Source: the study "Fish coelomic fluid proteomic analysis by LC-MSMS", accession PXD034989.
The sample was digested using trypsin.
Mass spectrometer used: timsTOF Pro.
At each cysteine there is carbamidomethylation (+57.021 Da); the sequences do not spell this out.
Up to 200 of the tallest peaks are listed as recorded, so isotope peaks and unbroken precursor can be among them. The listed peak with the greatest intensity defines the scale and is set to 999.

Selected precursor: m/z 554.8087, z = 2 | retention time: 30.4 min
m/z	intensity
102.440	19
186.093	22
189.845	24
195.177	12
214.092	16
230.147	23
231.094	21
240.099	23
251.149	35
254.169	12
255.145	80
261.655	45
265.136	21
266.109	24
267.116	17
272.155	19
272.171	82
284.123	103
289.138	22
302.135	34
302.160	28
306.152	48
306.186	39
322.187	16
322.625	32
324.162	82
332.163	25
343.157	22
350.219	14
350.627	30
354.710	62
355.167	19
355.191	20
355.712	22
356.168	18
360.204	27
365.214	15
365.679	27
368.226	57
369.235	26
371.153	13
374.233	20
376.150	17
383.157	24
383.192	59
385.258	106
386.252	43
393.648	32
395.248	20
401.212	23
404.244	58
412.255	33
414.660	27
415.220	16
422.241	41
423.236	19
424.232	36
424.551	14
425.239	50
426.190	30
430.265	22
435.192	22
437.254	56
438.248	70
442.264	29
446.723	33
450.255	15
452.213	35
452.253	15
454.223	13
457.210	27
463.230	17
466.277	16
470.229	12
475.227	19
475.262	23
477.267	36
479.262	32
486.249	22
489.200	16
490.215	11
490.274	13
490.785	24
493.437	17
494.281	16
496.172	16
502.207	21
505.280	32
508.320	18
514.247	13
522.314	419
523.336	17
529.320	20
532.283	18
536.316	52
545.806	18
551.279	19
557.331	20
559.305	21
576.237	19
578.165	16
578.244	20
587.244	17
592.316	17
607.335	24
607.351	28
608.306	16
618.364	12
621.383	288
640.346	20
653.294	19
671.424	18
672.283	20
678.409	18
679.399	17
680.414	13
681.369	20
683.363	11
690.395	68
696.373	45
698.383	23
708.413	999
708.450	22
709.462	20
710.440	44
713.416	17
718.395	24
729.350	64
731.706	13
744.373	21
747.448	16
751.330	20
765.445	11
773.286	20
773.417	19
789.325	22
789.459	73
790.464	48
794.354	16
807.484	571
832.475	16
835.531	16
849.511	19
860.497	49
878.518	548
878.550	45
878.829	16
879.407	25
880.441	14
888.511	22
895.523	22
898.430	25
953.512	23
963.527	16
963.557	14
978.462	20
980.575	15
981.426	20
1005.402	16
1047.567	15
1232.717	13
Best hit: ETAVSVHLPR
Confidence: secure, 99%
Modified residues: none
Theoretical neutral mass: 1107.6037 Da
Mass error: -0.7 ppm
Explained intensity: 53%
Bond coverage: 7 of 9
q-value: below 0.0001
From protein: Antithrombin-III (serpinc1, A0A060WIC1)
Location: 374-383
Order not shown by the fragments: E1-T2, P9-R10
Peak annotations:
231.09	b2
251.15	internal HL
255.15	y2-NH3
272.17	y2
284.12	b3-H2O
302.14	b3
350.22	internal VHL
354.71	y6++
368.23	y3-NH3
383.19	b4-H2O
385.26	y3
404.24	y7++
423.24	internal VSVH
470.23	b5-H2O
505.28	y4-NH3
522.31	y4
545.81	parent-H2O++
621.38	y5
690.40	y6-H2O
708.41	y6
807.48	y7
860.50	y8-H2O
878.52	y8